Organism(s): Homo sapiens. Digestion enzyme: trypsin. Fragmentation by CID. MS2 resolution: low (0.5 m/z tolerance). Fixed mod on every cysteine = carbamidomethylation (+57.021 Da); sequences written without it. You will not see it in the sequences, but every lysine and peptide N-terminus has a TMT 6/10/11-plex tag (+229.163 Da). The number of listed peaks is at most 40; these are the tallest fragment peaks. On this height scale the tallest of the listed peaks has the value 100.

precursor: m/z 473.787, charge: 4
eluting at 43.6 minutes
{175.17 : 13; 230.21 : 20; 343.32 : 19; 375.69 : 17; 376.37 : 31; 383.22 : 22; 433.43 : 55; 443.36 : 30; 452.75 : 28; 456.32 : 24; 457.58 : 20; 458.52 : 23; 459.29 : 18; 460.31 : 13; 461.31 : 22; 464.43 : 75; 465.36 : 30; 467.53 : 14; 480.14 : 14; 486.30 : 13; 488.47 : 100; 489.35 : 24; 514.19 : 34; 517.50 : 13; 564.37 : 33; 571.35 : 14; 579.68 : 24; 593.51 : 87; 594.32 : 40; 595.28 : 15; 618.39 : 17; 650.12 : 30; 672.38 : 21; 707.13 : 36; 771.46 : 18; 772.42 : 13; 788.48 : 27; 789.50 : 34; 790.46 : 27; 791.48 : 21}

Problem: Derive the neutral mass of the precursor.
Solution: 1891.119 Da. Working: subtract the proton mass 1.00728 from the m/z, then multiply by 4.

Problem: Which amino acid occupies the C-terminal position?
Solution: The residue is arginine (R).

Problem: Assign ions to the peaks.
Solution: 175.17 is y1 +R, 343.32 is y3 +AP, 480.14 is y4 +H, 375.69 is b2^2 +YK, 488.47 is b4^2 +PQ, 593.51 is b6^2 +PL, 650.12 is b7^2 +I, 707.13 is b8^2 +N, 517.50 is b9^3 +H

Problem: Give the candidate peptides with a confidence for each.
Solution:
1. YKPQPLINHAPR (99%)

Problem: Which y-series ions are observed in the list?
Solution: y1, y3 and y4.

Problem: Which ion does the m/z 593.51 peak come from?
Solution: That peak, m/z 593.51, is b6^2: the first 6 residues (YKPQPL), charge 2+.

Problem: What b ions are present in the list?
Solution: b2, b4, b6, b7, b8 and b9.

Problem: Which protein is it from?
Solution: Cyclin-dependent kinase 17 (CDK17, Q00537), residues 430 to 441.